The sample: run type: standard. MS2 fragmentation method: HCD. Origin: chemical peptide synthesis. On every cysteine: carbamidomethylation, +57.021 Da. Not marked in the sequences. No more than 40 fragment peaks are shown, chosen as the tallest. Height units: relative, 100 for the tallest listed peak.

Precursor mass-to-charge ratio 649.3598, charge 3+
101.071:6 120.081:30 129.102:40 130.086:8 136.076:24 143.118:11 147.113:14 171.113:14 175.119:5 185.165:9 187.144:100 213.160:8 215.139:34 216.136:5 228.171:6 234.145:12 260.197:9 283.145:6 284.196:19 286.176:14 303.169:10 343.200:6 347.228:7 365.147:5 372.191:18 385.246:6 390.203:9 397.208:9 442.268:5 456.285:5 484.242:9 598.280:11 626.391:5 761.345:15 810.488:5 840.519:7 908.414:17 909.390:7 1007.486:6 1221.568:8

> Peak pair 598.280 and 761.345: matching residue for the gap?
For a gap of 163.065, the match is tyrosine (Y), with residue mass 163.063.

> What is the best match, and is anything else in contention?
  TLAVLVKDVVFYNSYSK: 99%

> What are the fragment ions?
120.081 → immonium F
129.102 → y1-H2O
130.086 → y1-NH3
136.076 → immonium Y
143.118 → AV-CO internal
147.113 → y1
171.113 → AV internal
185.165 → VL-CO internal
187.144 → a2
213.160 → VL internal
215.139 → b2
216.136 → y2-H2O
228.171 → VK internal
234.145 → y2
284.196 → LAV internal
286.176 → b3
343.200 → VKD internal
365.147 → YNS internal
385.246 → b4
397.208 → y3
442.268 → VKDV internal
456.285 → LVKD internal
484.242 → y4
598.280 → y5
761.345 → y6
840.519 → b8
908.414 → y7
1007.486 → y8
1221.568 → y10

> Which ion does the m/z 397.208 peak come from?
You are looking at y3 at m/z 397.208, which corresponds to the last 3 residues (YSK), charge 1+.

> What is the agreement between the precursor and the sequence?
Taking 649.3593 as the calculated m/z, the error equals +0.8 ppm.

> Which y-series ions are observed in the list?
y1, y2, y3, y4, y5, y6, y7, y8 and y10.